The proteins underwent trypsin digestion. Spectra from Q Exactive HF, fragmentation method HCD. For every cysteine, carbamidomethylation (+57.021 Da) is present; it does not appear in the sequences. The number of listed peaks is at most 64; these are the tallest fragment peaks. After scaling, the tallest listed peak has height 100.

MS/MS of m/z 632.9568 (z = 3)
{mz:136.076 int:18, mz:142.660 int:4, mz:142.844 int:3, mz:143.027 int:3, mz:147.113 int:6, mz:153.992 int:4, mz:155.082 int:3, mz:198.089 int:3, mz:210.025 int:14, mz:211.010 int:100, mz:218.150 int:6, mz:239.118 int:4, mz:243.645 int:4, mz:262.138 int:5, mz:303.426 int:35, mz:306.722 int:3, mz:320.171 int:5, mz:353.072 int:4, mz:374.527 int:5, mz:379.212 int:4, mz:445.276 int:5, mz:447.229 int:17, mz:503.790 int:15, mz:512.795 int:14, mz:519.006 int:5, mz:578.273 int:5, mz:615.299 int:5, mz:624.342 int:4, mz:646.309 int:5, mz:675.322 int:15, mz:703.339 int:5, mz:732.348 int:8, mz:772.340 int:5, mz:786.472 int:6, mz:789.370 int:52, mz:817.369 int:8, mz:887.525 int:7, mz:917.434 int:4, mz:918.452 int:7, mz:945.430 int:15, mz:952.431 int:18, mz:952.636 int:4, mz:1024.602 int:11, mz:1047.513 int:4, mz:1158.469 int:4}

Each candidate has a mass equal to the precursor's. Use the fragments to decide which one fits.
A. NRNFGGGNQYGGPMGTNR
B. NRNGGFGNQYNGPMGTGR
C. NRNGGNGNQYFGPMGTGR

Selected: A, NRNFGGGNQYGGPMGTNR.

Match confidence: 99%
Peaks accounted for: [(136.076, "imm(Y)"), (447.229, "y4"), (578.273, "y5"), (646.309, "b6"), (675.322, "y6"), (703.339, "b7"), (732.348, "y7"), (772.340, "y8-NH3"), (789.370, "y8"), (817.369, "b8"), (917.434, "a9"), (945.430, "b9"), (952.431, "y9")]